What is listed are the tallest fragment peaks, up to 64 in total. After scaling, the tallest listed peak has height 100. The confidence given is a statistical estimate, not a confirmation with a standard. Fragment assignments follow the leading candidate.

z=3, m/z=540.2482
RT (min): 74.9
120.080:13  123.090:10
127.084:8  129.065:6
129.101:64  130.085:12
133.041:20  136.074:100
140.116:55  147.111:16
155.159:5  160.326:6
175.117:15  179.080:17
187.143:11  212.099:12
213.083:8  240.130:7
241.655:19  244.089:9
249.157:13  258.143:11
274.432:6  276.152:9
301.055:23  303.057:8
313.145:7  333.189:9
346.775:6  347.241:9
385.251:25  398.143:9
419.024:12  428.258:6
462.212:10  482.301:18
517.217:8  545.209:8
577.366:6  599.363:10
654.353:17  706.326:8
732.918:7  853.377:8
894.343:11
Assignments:
136.074 → imm. Y
385.251 → y3+
241.655 → y4++
482.301 → y4+
654.353 → y6+
175.117 → y1+
120.080 → imm. F
894.343 → b7+
398.143 → b3+
244.089 → int. GAD
517.217 → a4+
545.209 → b4+
Interpretation: MEHFYEGADGPPLR
Confidence: very high
Chemical formula: C72H103N19O22S | Calculated monoisotopic mass: 1617.7246 Da | Mass error: -1.1 ppm | Share of listed intensity explained: 37% | Bonds covered: 7 of 13 | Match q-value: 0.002 | Order not fixed by the main ion series: M1-H3, Y5-G7, D9-G10, P12-L13

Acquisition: Conditions of this sample: organism: Nicotiana benthamiana. Digestion of the proteins employed trypsin. Setup: Orbitrap Exploris 480, HCD.